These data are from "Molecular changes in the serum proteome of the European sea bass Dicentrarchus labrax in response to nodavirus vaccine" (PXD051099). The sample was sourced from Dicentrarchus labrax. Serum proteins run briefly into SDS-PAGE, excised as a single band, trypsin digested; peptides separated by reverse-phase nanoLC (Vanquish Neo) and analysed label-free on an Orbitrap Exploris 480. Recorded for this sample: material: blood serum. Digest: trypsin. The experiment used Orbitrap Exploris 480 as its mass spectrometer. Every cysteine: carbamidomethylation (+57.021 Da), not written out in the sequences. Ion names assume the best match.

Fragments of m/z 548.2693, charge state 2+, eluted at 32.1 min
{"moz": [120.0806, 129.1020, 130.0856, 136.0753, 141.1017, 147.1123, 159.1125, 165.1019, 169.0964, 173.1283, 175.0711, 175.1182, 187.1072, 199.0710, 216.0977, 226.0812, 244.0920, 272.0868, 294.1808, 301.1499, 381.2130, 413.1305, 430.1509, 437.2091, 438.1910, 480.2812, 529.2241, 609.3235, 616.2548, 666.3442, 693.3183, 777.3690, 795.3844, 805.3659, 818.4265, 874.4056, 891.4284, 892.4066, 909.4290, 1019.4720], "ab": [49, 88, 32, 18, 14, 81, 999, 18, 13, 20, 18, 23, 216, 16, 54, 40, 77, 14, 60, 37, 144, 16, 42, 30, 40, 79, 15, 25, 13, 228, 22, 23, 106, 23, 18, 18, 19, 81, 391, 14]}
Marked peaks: 147.11 (y1) | 294.18 (y2) | 381.21 (y3) | 480.28 (y4) | 609.32 (y5) | 666.34 (y6) | 795.38 (y7) | 909.43 (y8) | 187.11 (b2) | 301.15 (b3) | 616.25 (b6) | 129.10 (y1-H2O) | 130.09 (y1-NH3) | 777.37 (y7-H2O) | 892.41 (y8-NH3) | 169.10 (b2-H2O) | 159.11 (a2) | 216.10 (NE-CO internal) | 226.08 (NE-H2O internal) | 244.09 (NE internal) | 120.08 (immonium F)
Shortlist: {"SVNEGEVSFK": 0.99}
Modified residues: none; Elemental formula: C47H74N12O18; Monoisotopic mass: 1094.5244 Da; Mass error: -0.3 ppm; Explained intensity: 88%; Bonds covered: 8 of 9; Precursor neutral mass: 1094.524 Da; Stretches of unproven order: S1-V2